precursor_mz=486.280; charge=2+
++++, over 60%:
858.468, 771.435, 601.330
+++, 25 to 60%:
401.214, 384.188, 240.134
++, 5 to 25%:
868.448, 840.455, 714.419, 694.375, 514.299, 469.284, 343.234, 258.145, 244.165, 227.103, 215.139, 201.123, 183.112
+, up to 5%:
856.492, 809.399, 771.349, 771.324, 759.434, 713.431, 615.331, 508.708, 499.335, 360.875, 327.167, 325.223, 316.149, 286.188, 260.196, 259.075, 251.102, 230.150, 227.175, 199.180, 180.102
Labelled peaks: y3 +PER at 401.214, y4 +L at 514.299, y5 +S at 601.330, y6 +I at 714.419, y7 +G at 771.435, y8 +S at 858.468, b2 +LS at 201.123, b3 +G at 258.145, y3-NH3 at 384.188, y8-H2O at 840.455, b2-H2O at 183.112, b3-H2O at 240.134, a3 at 230.150, internal PE at 227.103
Ranking:
1) LSGISLPER (confidence 0.99)
Modified residues: none
Molecular formula: C42H74N12O14
Monoisotopic mass: 970.5447 Da
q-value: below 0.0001
Protein's organism: Chlorobaculum tepidum
Neutral mass: 970.545 Da
Residues whose order the peaks leave open: P7-R9

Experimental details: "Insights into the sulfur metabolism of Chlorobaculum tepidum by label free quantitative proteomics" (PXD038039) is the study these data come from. Source organism: Chlorobaculum tepidum TLS. Sample conditions: material: whole cell lysate; time: 40 hours post incubation. Proteins were subjected to digestion with trypsin. These are HCD spectra.